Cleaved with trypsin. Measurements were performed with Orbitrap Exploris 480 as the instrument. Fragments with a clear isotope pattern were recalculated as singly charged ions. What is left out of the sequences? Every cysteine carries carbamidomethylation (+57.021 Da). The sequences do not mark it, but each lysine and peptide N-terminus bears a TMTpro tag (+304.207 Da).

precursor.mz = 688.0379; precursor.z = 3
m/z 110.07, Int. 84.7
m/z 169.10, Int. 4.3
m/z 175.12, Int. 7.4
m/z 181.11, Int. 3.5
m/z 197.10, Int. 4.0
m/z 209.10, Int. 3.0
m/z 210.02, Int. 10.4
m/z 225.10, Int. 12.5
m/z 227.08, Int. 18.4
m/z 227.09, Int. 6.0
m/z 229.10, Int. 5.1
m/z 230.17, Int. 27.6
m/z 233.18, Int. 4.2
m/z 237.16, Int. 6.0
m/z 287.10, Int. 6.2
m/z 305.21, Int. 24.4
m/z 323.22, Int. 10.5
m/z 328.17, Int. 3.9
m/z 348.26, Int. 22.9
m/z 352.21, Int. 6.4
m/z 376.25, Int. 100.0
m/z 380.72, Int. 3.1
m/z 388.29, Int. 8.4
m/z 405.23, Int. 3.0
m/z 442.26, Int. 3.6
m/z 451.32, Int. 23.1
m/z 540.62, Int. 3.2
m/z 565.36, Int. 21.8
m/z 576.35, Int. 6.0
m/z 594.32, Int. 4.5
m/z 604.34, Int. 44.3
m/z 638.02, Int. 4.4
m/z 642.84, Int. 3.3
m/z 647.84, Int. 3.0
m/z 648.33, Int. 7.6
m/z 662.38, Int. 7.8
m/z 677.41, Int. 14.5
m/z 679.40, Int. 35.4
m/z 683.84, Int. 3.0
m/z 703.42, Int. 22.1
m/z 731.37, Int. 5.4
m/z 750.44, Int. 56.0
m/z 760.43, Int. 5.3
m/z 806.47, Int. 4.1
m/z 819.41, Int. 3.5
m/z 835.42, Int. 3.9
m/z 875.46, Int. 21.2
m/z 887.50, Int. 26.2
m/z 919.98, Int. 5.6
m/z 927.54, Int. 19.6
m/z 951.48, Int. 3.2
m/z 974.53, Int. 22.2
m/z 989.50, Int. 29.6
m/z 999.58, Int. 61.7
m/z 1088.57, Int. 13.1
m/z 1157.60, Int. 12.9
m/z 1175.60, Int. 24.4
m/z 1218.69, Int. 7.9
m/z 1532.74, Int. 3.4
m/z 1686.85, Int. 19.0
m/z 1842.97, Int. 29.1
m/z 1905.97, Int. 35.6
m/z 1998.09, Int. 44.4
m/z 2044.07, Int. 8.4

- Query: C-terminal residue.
  Lysine (K).

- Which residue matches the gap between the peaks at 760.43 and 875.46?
  The gap amounts to 115.03; the matching residue is asparagine (N) with deamidation at residue mass 115.03.

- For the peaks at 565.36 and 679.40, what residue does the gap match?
  Subtraction gives 114.04, which matches the residue mass of asparagine (N) (114.04).

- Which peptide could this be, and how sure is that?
  1. APMVGN(deam)NVSHANNK, 99%

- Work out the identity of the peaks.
  Imm-H 110.07; HA-CO internal 181.11; SH-CO internal 197.10; HA internal 209.10; SH internal 225.10; PM internal 229.10; GN(deam)N internal 287.10; tag ion 305.21; PMV internal 328.17; a(1) 348.26; b(1) 376.25; y(1) 451.32; y(2) 565.36; a(3) 576.35; y(8)^2 594.32; b(3) 604.34; y(3)-NH3 662.38; y(3) 679.40; b(11)-NH3^2 683.84; b(4) 703.42; y(4) 750.44; b(5) 760.43; y(13)-NH3^2 835.42; b(6) 875.46; y(5) 887.50; y(6) 974.53; b(7) 989.50; b(8) 1088.57; b(9)-H2O 1157.60; b(9) 1175.60; y(13) 1686.85

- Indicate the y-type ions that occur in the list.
  y1, y2, y3, y4, y5, y6, y8 and y13.

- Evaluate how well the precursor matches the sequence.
  With a calculated m/z of 688.0380, the error comes to -0.2 ppm.

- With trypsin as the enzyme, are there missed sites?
  No.